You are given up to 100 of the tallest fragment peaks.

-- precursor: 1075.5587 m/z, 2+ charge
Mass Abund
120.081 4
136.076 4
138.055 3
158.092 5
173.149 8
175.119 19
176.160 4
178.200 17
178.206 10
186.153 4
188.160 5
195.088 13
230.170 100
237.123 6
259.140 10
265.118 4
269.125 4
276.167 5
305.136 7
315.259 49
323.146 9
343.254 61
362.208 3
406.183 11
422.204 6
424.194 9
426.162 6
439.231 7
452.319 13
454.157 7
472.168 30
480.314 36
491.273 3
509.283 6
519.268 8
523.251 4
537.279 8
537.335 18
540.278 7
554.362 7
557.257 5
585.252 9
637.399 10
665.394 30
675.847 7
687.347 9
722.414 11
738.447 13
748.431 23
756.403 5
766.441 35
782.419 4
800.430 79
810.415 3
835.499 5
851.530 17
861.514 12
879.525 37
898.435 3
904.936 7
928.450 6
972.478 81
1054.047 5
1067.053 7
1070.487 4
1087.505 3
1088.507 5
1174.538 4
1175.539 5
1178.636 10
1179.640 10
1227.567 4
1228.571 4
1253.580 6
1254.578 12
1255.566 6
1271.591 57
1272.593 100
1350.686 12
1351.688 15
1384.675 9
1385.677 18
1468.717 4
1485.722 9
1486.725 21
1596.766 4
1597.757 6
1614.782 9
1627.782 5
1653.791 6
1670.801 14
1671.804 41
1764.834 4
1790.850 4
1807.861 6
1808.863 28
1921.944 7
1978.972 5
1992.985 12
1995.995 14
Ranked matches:
1) [TMT6plex]-IHGQTIPSDGDIFTYTR [99%]
Theoretical neutral mass: 2149.1007 Da | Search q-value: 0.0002 | Protein: Aldehyde dehydrogenase 1A1 (Aldh1a1, P24549) | Residues: 140-156 | Species: Mus musculus | Measured neutral mass: 2149.103 Da | Residues whose order the peaks leave open: G10-D11
Peak annotations: [(120.081, "imm(F)"), (136.076, "imm(Y)"), (158.092, "y1-NH3"), (175.119, "y1"), (195.088, "internal-HG"), (230.170, "intact tag"), (237.123, "internal-TY-CO"), (259.140, "y2-NH3"), (265.118, "internal-TY"), (276.167, "y2"), (315.259, "a1"), (323.146, "internal-HGQ"), (343.254, "b1"), (362.208, "internal-IFT"), (422.204, "y3-NH3"), (424.194, "internal-HGQT"), (439.231, "y3"), (452.319, "a2"), (472.168, "internal-PSDGD"), (480.314, "b2"), (523.251, "y4-NH3"), (537.335, "b3"), (540.278, "y4"), (585.252, "internal-PSDGDI"), (637.399, "a4"), (665.394, "b4"), (675.847, "b11++"), (687.347, "y5"), (738.447, "a5"), (748.431, "b5-H2O"), (766.441, "b5"), (782.419, "y6-H2O"), (800.430, "y6"), (851.530, "a6"), (861.514, "b6-H2O"), (879.525, "b6"), (898.435, "y7-NH3"), (972.478, "y8"), (1067.053, "parent-NH3++"), (1070.487, "y9-NH3"), (1087.505, "y9"), (1174.538, "y10"), (1175.539, "y10 isotope"), (1178.636, "b9"), (1179.640, "b9 isotope"), (1253.580, "y11-H2O"), (1271.591, "y11"), (1350.686, "b11"), (1351.688, "b11 isotope"), (1384.675, "y12"), (1485.722, "y13"), (1596.766, "y14-NH3"), (1597.757, "y14-NH3 isotope"), (1670.801, "y15"), (1790.850, "y16-NH3"), (1807.861, "y16")]

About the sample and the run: The analysed material came from Mus musculus. Proteolysis: trypsin. Fragmentation: HCD; instrument: Orbitrap Fusion Lumos.